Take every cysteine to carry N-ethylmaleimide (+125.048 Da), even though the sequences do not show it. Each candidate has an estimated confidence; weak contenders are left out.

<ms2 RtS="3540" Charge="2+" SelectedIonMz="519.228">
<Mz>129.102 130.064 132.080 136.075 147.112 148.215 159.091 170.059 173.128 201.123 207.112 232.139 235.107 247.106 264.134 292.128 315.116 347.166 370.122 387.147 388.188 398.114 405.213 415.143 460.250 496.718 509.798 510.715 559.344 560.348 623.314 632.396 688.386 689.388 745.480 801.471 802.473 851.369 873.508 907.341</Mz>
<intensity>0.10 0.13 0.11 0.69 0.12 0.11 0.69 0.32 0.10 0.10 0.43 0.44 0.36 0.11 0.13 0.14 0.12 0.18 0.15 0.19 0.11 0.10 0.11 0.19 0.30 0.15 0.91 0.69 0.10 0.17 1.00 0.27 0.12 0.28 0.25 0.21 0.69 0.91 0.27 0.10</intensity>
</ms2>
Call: WCYLDGR - 0.99
Elemental formula: C47H64N12O13S; Bond coverage: 5 of 6; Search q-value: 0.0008; Neutral mass: 1036.441 Da; Stretches of unproven order: G6-R7
Fragment ions: 136.075 imm Y, 159.091 imm W, 232.139 y2, 347.166 y3, 387.147 a2, 415.143 b2, 460.250 y4, 510.715 prec-NH3 2+, 623.314 y5, 851.369 y6

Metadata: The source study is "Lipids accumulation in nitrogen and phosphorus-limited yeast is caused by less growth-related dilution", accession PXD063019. Species listed for the study: Yarrowia lipolytica and Rhodotorula toruloides. Sample conditions: strain: IFO0880; material: cells; method: label-free data-dependent acquisition, Orbitrap Fusion Lumos. Digest: trypsin. The fragments were produced by HCD.